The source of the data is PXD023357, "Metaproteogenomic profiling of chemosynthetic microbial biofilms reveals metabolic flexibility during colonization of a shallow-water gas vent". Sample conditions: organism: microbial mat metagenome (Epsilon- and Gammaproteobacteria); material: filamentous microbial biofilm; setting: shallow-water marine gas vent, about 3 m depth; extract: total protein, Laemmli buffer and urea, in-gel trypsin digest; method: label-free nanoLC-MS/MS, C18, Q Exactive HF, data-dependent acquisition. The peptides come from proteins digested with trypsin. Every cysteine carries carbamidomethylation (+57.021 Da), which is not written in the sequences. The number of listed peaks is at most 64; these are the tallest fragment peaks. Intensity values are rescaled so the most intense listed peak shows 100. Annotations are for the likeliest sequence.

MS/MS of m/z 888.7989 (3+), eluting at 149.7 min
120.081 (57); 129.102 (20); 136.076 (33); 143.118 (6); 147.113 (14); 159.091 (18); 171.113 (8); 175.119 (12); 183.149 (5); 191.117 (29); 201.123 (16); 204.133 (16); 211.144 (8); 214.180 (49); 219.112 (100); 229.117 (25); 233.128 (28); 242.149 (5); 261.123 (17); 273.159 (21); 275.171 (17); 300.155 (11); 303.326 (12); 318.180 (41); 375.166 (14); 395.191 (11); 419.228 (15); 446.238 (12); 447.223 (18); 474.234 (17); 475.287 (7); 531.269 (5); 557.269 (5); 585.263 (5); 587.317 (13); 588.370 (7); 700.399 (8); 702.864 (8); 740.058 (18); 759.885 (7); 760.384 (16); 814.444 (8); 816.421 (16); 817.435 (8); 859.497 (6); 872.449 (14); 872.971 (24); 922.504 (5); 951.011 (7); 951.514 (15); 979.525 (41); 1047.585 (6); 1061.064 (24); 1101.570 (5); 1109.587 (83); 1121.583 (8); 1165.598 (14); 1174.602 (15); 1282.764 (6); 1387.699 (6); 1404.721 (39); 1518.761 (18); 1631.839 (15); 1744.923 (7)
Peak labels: 120.08 imm. F, 129.10 y1-H2O, 136.08 imm. Y, 147.11 y1, 159.09 imm. W, 204.13 y2, 242.15 int. LAG, 275.17 y3, 375.17 int. PYGG, 475.29 y5, 588.37 y6, 702.86 y12 2+, 759.89 y13 2+, 816.42 y14 2+, 859.50 y8, 872.97 y15 2+, 1121.58 y10, 1387.70 y12-NH3, 1404.72 y12, 1518.76 y13, 1631.84 y14, 1744.92 y15
First choice: FGVEPYGGLLLNPWFDRDLSLAGK [90%]
Mass error: +0.0 ppm; Share of listed intensity explained: 32%; Residues whose order the peaks leave open: F1-L9, P13-W14, F15-D16, R17-D18, S20-L21